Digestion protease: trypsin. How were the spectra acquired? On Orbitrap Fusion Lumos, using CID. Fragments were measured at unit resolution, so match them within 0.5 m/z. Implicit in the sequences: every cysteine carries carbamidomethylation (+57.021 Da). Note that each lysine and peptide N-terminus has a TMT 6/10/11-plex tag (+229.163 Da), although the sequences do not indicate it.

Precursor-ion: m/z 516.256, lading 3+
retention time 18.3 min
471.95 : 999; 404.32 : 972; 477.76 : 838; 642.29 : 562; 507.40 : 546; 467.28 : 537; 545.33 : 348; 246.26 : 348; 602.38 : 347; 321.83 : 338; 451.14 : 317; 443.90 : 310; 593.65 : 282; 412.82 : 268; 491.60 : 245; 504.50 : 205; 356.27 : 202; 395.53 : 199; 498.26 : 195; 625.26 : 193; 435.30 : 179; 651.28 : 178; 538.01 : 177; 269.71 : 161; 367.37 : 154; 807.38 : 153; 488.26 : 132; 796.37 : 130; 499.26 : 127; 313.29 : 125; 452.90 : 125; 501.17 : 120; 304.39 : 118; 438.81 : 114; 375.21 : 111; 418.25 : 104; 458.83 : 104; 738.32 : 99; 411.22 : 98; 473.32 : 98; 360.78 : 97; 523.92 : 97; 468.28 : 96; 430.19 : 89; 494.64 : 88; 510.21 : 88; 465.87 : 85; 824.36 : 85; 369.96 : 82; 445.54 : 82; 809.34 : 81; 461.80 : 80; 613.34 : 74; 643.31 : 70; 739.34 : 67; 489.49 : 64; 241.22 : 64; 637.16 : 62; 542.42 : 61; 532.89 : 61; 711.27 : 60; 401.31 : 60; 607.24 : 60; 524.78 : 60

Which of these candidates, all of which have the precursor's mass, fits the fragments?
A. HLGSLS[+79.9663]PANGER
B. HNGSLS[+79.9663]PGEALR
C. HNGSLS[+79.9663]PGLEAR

Choice C, HNGSLS[+79.9663]PGLEAR. Matched b and y ions: 9 for A, 15 for B and 18 for C.

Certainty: 99%
Explained peaks: b2++ (241.22) | y2+ (246.26) | b3++ (269.71) | y6++ (321.83) | b1+ (367.37) | b5++ (369.96) | y3+ (375.21) | b6-H3PO4++ (404.32) | y8-H3PO4++ (412.82) | y8++ (461.80) | y4+ (488.26) | y5+ (545.33) | b10-H3PO4++ (602.38) | b4-H2O+ (607.24) | b4+ (625.26) | y6+ (642.29) | y6+ M+1 (643.31) | b10++ (651.28) | y7-H3PO4+ (711.27) | b5+ (738.32) | b6-H3PO4+ (807.38) | y7+ (809.34)